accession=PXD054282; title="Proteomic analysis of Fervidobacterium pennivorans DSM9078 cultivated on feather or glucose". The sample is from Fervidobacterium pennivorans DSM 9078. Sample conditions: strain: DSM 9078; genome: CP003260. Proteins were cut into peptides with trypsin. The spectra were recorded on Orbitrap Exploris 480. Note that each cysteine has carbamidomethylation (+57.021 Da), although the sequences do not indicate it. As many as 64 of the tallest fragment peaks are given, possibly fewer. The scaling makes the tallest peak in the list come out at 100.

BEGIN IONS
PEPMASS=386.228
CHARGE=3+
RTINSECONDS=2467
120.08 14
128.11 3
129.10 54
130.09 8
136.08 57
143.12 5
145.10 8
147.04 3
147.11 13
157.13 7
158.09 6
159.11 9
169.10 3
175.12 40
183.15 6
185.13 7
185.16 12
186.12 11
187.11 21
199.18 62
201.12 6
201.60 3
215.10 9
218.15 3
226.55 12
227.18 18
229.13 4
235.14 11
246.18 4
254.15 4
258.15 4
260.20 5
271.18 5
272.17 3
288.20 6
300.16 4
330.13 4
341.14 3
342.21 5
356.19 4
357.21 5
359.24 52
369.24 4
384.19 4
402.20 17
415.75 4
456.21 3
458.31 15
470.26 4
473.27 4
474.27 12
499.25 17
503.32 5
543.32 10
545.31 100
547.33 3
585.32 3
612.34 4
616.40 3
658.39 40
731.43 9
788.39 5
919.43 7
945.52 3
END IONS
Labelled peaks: y1-NH3 (158.09), y1 (175.12), b4 2+ (201.60), internal SVA (258.15), y2-NH3 (271.18), y2 (288.20), y3-NH3 (342.21), y3 (359.24), y7-H2O 2+ (369.24), b4-H2O (384.19), b4 (402.20), y4 (458.31), y9-H2O 2+ (470.26), b5 (499.25), y10 2+ (543.32), b6 (612.34)
Plausible peptides:
  AKSDPLSVALR | 0.99
Formula: C50H89N15O16
Explained intensity: 24%
Backbone bonds with an ion: 8 of 10
Precursor neutral mass: 1155.662 Da
Stretches of unproven order: K2-D4